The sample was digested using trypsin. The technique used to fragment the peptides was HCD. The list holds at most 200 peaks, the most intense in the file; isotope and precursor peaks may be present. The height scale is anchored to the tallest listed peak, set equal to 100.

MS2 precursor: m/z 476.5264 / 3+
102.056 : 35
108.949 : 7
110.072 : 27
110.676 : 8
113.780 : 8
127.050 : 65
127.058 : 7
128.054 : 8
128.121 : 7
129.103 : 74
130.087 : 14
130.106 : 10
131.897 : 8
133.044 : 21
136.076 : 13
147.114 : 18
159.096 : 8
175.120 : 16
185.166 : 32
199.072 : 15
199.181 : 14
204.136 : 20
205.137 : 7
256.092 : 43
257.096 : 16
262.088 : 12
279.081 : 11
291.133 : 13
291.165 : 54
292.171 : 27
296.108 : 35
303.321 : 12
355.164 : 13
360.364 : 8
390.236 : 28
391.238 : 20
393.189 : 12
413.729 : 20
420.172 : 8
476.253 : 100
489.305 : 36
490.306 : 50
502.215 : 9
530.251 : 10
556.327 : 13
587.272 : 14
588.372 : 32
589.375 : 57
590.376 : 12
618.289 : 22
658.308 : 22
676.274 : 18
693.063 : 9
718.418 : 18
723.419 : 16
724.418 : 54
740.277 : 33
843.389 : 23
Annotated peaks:
* 175.120 = y1 +R
* 393.189 = y3 +MS
* 530.251 = y4 +H
* 587.272 = y5 +G
* 658.308 = y6 +A
* 843.389 = y8 +GQ
* 502.215 = y9 2+ +C(+57.02)
* 133.044 = a1
* 296.108 = a2
* 110.072 = immonium H
* 136.076 = immonium Y
Top hit: C(+57.02)YTC(+57.02)GQAGHMSR (confidence 0.99)
PTMs: carbamidomethylation on C1 and carbamidomethylation on C4
Calculated mass: 1426.5540 Da
Error: +2.3 ppm
Matched intensity: 15%
Backbone bonds with an ion: 7 of 11
Neutral mass: 1426.557 Da
Order not shown by the fragments: C1-T3, G5-Q6, M10-S11